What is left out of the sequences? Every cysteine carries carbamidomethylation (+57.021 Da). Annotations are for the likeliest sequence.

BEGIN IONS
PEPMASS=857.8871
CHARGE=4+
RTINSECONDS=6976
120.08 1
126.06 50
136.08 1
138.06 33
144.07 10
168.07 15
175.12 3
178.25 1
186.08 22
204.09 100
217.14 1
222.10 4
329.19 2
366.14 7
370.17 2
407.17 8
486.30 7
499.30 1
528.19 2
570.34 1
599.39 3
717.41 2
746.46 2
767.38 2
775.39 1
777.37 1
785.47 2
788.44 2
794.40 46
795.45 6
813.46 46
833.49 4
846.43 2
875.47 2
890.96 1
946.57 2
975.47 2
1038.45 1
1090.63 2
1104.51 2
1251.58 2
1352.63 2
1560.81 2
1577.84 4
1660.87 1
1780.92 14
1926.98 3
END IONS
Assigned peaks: 175.12 is y1+ +R; 486.30 is y4+ +PTL; 599.39 is y5+ +L; 746.46 is y6+ +F; 833.49 is y7+ +S; 946.57 is y8+ +L; 1090.63 is y10+ +GS; 217.14 is a2+; 138.06 is ox HexNAc fragment; 144.07 is ox HexNAc fragment; 168.07 is ox HexNAc-2H2O; 186.08 is ox HexNAc-H2O; 204.09 is ox HexNAc; 366.14 is ox HexHexNAc; 528.19 is ox Hex2HexNAc; 890.96 is Y1++; 1577.84 is Y0+; 1780.92 is Y1+; 1926.98 is Y1+Fuc+; 120.08 is immonium F
Top hit: MIEN[+1850.6926]GSLSFLPTLR, strong
Modified residues: an N-glycan of composition HexNAc6Hex3Fuc1 on N4
Molecular formula: C142H234N24O70S
Calculated mass: 3427.5209 Da
Precursor error: -0.5 ppm
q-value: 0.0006
Protein match: Biglycan (BGN, P21810)
Residues: 267-280
Organism: Homo sapiens

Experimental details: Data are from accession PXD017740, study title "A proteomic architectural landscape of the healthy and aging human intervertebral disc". Organism of origin: Homo sapiens. Recorded for this sample: material: intervertebral disc; extract: 4M guanidine hydrochloride extract, tryptic peptides; fraction: high pH reversed-phase fraction 2. Cleaved with trypsin. Fragmentation by HCD; spectra measured on Orbitrap Fusion Lumos.